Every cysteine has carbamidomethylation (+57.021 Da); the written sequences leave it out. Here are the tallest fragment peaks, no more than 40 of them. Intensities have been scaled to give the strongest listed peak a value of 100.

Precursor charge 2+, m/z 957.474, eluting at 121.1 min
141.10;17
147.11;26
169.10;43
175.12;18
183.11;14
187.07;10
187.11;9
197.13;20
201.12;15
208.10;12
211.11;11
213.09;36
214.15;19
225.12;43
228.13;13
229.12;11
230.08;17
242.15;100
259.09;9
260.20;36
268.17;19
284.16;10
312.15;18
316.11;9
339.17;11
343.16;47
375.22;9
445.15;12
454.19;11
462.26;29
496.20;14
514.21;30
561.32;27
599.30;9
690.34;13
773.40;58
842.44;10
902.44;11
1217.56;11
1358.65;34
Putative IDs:
1. IQLNDIDAEEPDVSDLK, probability 99%
Formula: C81H132N20O33
Calculated monoisotopic mass: 1912.9266 Da
Share of listed intensity explained: 74%
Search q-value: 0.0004
Precursor neutral mass: 1912.933 Da
Residues whose order the peaks leave open: I1-Q2, L3-I6, D7-E9, P11-D12
Labelled peaks:
b2 242.15
y7 773.40
internal LND 343.16
internal VS-H2O 169.10
b2-NH3 225.12
y2 260.20
internal PD 213.09
internal PDVSD 514.21
y4 462.26
y5 561.32
y1 147.11
a2 214.15
internal PDV 312.15
internal ND 230.08
internal DI-CO 201.12
internal LN 228.13
internal DAEE 445.15
y11 1217.56
y8 902.44
internal DI 229.12
internal DA 187.07
internal DAE 316.11
internal EE 259.09
y3 375.22
internal VS 187.11

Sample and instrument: The sample was obtained from Chlamydomonas reinhardtii. Sample conditions: strain: M32; genotype: wild type; material: isolated cilia. Enzyme used for proteolysis: trypsin. Instrument used: Q Exactive HF. Fragmentation used: HCD.